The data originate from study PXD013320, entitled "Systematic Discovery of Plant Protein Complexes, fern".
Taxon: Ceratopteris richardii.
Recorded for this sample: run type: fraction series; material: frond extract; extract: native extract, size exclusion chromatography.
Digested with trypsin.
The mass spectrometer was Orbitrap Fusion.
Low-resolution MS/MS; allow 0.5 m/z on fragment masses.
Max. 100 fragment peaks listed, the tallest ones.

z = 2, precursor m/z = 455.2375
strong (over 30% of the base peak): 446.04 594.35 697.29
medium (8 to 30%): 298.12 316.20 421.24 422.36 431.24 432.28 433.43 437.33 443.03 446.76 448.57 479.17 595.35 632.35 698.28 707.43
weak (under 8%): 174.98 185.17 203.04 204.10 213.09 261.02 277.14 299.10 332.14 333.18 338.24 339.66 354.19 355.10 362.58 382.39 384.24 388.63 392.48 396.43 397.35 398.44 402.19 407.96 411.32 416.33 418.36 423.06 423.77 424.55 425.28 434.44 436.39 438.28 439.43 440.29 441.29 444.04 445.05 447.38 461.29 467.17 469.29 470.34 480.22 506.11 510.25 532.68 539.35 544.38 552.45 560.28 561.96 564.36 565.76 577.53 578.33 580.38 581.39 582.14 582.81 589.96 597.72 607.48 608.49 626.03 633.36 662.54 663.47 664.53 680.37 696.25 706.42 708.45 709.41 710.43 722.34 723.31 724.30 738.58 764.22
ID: DSLYVQGK
How sure: confident
Modified residues: none
Molecular formula: C40H64N10O14
Precursor error: +0.1 ppm
Intensity explained: 38%
Measured neutral mass: 908.460 Da
What each peak is:
  203.04 b2
  298.12 b3-H2O
  316.20 b3
  332.14 y3
  431.24 y4
  446.04 precursor-H2O²⁺
  479.17 b4
  480.22 b4 13C
  560.28 b5-H2O
  578.33 b5
  594.35 y5
  595.35 y5 13C
  706.42 b6
  707.43 y6
  708.45 y6 13C